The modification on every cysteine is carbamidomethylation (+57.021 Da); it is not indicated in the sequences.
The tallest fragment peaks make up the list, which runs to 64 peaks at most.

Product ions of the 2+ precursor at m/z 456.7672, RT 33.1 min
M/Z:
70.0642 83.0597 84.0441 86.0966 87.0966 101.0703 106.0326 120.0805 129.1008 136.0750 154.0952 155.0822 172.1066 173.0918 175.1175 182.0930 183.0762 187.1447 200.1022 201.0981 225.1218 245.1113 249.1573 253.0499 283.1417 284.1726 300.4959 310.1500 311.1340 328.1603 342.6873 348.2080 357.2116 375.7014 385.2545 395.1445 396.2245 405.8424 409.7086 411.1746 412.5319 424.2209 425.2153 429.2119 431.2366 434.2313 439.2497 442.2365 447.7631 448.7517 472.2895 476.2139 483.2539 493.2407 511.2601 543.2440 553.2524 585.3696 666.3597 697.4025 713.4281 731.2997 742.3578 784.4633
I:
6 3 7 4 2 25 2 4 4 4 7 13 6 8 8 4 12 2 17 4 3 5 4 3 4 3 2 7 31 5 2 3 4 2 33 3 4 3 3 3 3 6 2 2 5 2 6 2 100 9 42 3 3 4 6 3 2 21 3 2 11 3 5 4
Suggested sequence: QAQLSPLR (99%)
Chemical formula: C39H69N13O12
Precursor error: +1.1 ppm
Share of listed intensity explained: 67%
Backbone bonds with an ion: 6 of 7
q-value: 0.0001
Fragment matches: 175.1175 = y1, 385.2545 = y3, 472.2895 = y4, 585.3696 = y5, 713.4281 = y6, 784.4633 = y7, 200.1022 = b2, 328.1603 = b3, 182.0930 = b2-H2O, 183.0762 = b2-NH3, 310.1500 = b3-H2O, 311.1340 = b3-NH3, 424.2209 = b4-NH3, 101.0703 = a1, 172.1066 = a2, 447.7631 = prec-H2O 2+, 70.0642 = immonium P, 84.0441 = immonium Q-NH3, 86.0966 = immonium L/I

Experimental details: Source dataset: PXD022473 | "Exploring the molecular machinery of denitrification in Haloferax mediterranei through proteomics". Source species: Haloferax mediterranei ATCC 33500. Experimental condition: strain: R-4 (ATCC 33500); material: membrane fraction (detergent micelles); genotype: wild type; treatment: anaerobic with 50 mM nitrate (denitrifying); time: 6 days anaerobic incubation; medium: 20% salt water with 0.5% yeast extract; extract: Triton X-100 solubilised membrane proteins; method: reversed-phase peptide LC, positive ESI QTOF, Auto MS/MS. Proteolysis: trypsin. Fragmented using CID.